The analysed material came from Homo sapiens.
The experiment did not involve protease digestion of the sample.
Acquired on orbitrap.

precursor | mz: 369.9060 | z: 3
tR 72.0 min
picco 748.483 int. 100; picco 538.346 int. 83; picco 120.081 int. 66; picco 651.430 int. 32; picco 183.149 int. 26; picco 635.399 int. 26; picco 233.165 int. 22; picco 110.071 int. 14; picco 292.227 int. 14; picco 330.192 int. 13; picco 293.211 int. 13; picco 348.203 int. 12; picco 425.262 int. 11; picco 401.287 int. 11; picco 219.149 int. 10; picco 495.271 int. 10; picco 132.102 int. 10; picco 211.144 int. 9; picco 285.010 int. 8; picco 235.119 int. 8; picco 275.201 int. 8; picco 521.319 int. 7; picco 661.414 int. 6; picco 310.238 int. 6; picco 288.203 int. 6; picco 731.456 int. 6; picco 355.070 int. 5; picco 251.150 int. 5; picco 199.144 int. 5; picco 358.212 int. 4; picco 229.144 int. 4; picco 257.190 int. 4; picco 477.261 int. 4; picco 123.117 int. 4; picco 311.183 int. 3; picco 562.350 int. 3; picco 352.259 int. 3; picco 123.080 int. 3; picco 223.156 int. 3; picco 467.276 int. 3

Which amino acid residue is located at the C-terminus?
That is leucine or isoleucine (L/I).

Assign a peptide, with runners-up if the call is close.
VFIPIHIRL
Estimated confidence: 99%

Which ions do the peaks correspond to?
* 132.102 = y1
* 288.203 = y2
* 401.287 = y3
* 538.346 = y4
* 651.430 = y5
* 748.483 = y6
* 521.319 = y4-NH3
* 731.456 = y6-NH3
* 219.149 = a2
* 183.149 = internal IP-CO
* 211.144 = internal IP
* 223.156 = internal IH-CO
* 251.150 = internal IH
* 348.203 = internal PIH
* 358.212 = internal FIP
* 110.071 = immonium H
* 120.081 = immonium F

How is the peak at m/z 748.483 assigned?
m/z 748.483 is y6: the last 6 residues (PIHIRL), charge 1+.

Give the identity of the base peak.
m/z 748.483 is due to y6, that is, the last 6 residues (PIHIRL), charge 1+.

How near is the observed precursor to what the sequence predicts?
Calculation gives m/z 369.9061, hence an error of -0.2 ppm.

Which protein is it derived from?
Serine palmitoyltransferase small subunit B (SPTSSB, Q8NFR3), residues 51 to 59.